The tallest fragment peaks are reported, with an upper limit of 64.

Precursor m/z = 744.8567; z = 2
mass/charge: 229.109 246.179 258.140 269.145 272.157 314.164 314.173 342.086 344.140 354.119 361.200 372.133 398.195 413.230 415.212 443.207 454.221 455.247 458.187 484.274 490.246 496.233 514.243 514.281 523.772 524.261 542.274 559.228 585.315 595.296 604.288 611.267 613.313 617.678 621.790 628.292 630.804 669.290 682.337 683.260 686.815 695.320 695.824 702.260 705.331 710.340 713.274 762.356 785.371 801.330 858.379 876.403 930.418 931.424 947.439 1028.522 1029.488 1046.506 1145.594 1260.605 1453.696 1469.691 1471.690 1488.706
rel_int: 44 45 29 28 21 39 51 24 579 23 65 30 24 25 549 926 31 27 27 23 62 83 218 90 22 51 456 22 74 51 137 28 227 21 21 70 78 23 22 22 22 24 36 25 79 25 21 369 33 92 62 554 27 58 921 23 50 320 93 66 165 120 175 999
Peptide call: VEDVVANGTNEDVK - secure, 99%
Theoretical neutral mass: 1487.7104 Da
Matched intensity: 81%
Bond coverage: 12 of 13
Precursor neutral mass: 1487.699 Da
Stretches of unproven order: V13-K14
Peak labels:
246.18 → y2
361.20 → y3
490.25 → y4
604.29 → y5
705.33 → y6
762.36 → y7
876.40 → y8
947.44 → y9
1046.51 → y10
1145.59 → y11
1260.61 → y12
630.80 → y12++
695.32 → y13++
344.14 → b3
443.21 → b4
542.27 → b5
613.31 → b6
858.38 → y8-H2O
930.42 → y9-NH3
1029.49 → y10-NH3
621.79 → y12-H2O++
686.82 → y13-NH3++
524.26 → b5-H2O
595.30 → b6-H2O
710.34 → b7-NH3
415.21 → a4
514.28 → a5
585.32 → a6
1488.71 → precursor
458.19 → internal NEDV
695.82 → y13++ 13C

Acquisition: Protein cleavage by trypsin.